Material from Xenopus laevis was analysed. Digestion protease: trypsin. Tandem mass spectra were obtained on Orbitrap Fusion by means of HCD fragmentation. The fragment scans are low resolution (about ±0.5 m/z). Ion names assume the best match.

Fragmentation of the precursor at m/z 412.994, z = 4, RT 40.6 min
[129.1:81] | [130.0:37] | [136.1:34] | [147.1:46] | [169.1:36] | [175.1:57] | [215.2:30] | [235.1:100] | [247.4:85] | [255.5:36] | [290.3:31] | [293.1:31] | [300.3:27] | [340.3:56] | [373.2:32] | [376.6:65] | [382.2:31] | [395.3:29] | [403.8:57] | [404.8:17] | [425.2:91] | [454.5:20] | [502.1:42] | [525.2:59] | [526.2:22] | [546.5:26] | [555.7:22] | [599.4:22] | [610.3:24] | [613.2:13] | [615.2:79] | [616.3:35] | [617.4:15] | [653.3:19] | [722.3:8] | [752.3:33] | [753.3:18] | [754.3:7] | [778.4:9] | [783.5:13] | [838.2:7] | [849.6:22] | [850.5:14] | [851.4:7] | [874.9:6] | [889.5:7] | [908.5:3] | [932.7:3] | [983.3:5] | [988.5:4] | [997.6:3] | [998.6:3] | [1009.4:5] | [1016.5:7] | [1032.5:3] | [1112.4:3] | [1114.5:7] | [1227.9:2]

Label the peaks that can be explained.
425.2 (b4 or y7(2+)), 129.1 (b2(2+)), 615.2 (y5), 376.6 (y6(2+)), 175.1 (y1), 502.1 (y4), 616.3 (y5 isotope), 752.3 (y6), 373.2 (y3), 849.6 (y7), 653.3 (b6), 753.3 (y6 isotope), 850.5 (y7 isotope), 613.2 (y10(2+)), 1016.5 (b9-H2O)

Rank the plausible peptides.
* KKPAIDFPHIEVVR - very high

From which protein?
DNA endonuclease RBBP8 (rbbp8, Q6GNV6), residues 746 to 759; number of other genes with the same peptide: 1.

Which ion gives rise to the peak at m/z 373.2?
The peak at m/z 373.2 comes from y3, that is, the last 3 residues (VVR), charge 1+.

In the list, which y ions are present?
y1, y3, y4, y5, y6, y7 and y10.

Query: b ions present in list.
b2 and b6.